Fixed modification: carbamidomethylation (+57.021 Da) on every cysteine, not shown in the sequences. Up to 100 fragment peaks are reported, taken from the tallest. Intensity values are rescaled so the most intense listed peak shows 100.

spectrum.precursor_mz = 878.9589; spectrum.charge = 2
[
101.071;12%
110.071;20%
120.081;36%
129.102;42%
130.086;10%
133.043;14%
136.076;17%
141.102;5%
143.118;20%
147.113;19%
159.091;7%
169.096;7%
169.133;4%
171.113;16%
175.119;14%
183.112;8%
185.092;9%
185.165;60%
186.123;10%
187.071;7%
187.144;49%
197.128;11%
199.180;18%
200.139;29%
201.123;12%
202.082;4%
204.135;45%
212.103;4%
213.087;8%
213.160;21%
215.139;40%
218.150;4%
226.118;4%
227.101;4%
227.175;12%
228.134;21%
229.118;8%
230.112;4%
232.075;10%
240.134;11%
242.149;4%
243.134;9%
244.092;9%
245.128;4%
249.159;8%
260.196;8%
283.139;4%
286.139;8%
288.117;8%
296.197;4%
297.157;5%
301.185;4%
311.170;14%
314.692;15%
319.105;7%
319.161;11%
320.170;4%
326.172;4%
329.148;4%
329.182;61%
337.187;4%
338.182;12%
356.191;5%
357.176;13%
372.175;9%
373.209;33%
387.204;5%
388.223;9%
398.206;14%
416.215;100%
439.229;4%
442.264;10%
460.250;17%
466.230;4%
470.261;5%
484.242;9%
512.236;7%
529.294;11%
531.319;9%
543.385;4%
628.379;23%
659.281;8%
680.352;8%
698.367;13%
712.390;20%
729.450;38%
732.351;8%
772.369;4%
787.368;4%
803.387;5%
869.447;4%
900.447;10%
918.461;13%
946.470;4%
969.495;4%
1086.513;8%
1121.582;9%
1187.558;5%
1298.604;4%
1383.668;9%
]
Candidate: TLNIQTGEIEEIPDGK 90%
Formula: C75H125N19O29
Theoretical neutral mass: 1755.8891 Da
Precursor error: +8.1 ppm
Intensity explained: 38%
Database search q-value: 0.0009
Source protein: DUF1665 domain-containing protein (NCU07795, Q7S0K3)
Protein positions: 239-254
Protein's organism: Neurospora crassa
Fragment assignments: 101.071: imm. Q, 129.102: y1-H2O, 130.086: y1-NH3, 147.113: y1, 186.123: y2-H2O, 187.144: a2, 197.128: b2-H2O, 204.135: y2, 215.139: b2, 288.117: internal-TGE, 301.185: a3, 311.170: b3-H2O, 319.161: y3, 326.172: internal-IPD, 329.182: b3, 356.191: internal-NIQ, 372.175: internal-EIE, 398.206: y4-H2O, 416.215: y4, 442.264: b4, 529.294: y5, 787.368: y7, 1086.513: y10, 1187.558: y11, 1298.604: y12-NH3

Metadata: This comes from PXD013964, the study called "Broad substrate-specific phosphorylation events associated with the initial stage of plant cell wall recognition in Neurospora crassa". The biological material was derived from Neurospora crassa. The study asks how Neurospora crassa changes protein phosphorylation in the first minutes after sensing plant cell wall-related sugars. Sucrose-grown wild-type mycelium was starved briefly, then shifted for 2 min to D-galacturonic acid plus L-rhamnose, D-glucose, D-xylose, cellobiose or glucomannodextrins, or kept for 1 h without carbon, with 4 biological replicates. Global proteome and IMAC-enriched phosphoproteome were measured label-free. Sample conditions: strain: FGSC 2489; genotype: wild type; medium: Vogel's salts, pre-grown on 2% sucrose; treatment: glucomannodextrins; dose: 2 mM; time: 2 minute. Peptides were generated by digestion with trypsin. MS instrument: Q Exactive.